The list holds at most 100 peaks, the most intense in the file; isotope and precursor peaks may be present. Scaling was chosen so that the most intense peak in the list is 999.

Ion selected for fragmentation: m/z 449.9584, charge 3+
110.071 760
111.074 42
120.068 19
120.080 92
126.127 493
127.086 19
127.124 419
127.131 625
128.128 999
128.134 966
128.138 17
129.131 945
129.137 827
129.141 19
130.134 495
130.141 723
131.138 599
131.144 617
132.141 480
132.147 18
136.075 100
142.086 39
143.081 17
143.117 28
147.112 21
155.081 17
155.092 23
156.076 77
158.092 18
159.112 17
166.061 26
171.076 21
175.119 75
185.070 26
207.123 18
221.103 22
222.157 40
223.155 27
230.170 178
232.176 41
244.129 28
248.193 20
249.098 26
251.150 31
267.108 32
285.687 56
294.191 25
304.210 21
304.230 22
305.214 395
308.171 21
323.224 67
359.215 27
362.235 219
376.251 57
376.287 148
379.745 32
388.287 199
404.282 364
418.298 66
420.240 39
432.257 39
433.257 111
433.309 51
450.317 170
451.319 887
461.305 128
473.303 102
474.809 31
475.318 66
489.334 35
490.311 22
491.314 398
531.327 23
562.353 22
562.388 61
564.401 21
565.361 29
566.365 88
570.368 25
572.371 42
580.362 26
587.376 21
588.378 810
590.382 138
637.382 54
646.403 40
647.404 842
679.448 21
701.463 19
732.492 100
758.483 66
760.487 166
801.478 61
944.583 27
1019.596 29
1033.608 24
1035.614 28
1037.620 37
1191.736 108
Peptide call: [TMTpro]-VSVGIHK[TMTpro]
Confidence: confident, 99%
Modifications: a TMTpro tag on the N-terminus and a TMTpro tag on K7 | Elemental formula: C49[13C]14H108N12[15N]4O15 | Calculated mass: 1346.8531 Da | Precursor error: +0.2 ppm | Bond coverage: 5 of 6 | Organism: Mus musculus | Order taken from the database: H6-K7
Peak identities: {"128.13": "reporter", "128.13": "reporter", "129.13": "reporter", "647.40": "b4", "129.14": "reporter", "588.38": "y2", "110.07": "imm(H)", "130.14": "reporter", "127.13": "reporter", "131.14": "reporter", "131.14": "reporter", "130.13": "reporter", "126.13": "reporter", "132.14": "reporter", "127.12": "reporter", "491.31": "b2", "305.21": "intact tag", "404.28": "b1", "760.49": "b5", "376.29": "a1", "590.38": "b3", "473.30": "b2-H2O", "732.49": "a5", "758.48": "y4", "562.39": "a3", "433.31": "y1-H2O", "111.07": "imm(H) isotope", "572.37": "b3-H2O", "379.75": "y4(2+)", "251.15": "int. IH", "244.13": "int. SVG", "944.58": "y6", "223.16": "int. IH-CO", "570.37": "y2-H2O", "308.17": "int. GIH", "701.46": "y3", "129.14": "reporter", "132.15": "reporter", "128.14": "reporter"}

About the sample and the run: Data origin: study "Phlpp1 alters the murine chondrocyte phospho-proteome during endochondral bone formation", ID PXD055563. Taxon: Mus musculus. Protease: trypsin. Spectra were acquired on Orbitrap Fusion Lumos.